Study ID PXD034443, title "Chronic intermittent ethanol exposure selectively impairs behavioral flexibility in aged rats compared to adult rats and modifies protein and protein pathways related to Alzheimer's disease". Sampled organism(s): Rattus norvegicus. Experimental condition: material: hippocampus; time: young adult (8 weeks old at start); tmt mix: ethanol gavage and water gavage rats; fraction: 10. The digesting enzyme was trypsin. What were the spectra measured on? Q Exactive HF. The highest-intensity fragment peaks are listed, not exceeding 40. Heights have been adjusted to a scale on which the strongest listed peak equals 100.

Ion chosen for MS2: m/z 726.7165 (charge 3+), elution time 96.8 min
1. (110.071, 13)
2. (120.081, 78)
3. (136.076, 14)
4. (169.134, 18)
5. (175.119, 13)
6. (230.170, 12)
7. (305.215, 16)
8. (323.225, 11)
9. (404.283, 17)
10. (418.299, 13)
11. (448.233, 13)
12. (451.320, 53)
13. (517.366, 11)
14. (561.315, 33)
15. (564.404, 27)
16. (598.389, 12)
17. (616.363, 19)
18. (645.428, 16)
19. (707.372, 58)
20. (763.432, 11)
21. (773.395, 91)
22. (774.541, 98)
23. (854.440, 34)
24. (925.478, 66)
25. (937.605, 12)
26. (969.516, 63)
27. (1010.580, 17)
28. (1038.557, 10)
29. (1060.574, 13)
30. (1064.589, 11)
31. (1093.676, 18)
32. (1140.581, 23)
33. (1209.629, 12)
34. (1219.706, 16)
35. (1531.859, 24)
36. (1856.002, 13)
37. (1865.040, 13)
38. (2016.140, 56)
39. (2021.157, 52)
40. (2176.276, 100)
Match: (tmtpro)-LEC(cam)FALGNPVPDISWR [very strong, 99%]
Cleavages seen: 10 of 15; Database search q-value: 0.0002
Peaks accounted for:
120.08,imm. F
175.12,y1
305.22,whole tag
418.30,b1
448.23,y3
561.32,y4
707.37,b3
773.40,y6
854.44,b4
925.48,b5
969.52,y8
1038.56,b6
1140.58,y10
1209.63,b8